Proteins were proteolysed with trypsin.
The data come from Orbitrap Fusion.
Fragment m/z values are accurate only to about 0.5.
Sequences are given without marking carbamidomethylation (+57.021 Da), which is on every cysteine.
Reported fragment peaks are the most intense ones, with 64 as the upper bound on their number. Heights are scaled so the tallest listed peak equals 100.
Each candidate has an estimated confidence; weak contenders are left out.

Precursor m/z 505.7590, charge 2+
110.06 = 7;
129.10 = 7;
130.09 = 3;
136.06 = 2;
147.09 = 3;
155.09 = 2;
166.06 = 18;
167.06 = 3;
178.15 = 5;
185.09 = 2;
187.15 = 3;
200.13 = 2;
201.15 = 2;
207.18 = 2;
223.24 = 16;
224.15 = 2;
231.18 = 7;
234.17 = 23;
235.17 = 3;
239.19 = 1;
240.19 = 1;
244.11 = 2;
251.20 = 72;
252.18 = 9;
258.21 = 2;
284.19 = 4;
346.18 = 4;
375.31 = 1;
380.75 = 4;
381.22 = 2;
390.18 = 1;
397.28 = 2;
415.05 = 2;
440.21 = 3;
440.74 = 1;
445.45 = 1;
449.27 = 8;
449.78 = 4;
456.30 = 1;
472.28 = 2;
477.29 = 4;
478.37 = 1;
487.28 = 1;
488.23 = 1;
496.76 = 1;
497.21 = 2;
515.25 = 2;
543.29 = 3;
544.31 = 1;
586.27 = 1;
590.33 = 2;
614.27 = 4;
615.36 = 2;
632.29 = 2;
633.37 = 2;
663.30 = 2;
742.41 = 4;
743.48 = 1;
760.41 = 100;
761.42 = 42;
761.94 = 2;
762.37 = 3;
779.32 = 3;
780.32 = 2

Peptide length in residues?
10 residues in total.

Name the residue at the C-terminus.
Lysine, i.e. K.

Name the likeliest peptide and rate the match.
LHPGEMGAAK
Match probability: 0.99

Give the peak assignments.
147.09 [y1 +K], 346.18 [y4 +GAA], 477.29 [y5 +M], 663.30 [y7 +GE], 760.41 [y8 +P], 380.75 [y8++], 449.27 [y9++ +H], 251.20 [b2 +LH], 129.10 [y1-H2O], 742.41 [y8-H2O], 234.17 [b2-NH3], 223.24 [a2], 110.06 [imm H], 478.37 [y5 M+1], 743.48 [y8-H2O M+1], 761.42 [y8 M+1]

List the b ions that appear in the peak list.
b2.

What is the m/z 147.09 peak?
The ion at m/z 147.09 is y1, corresponding to the last residue (K), charge 1+.

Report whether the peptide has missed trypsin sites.
No.

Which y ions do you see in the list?
y1, y4, y5, y7, y8 and y9.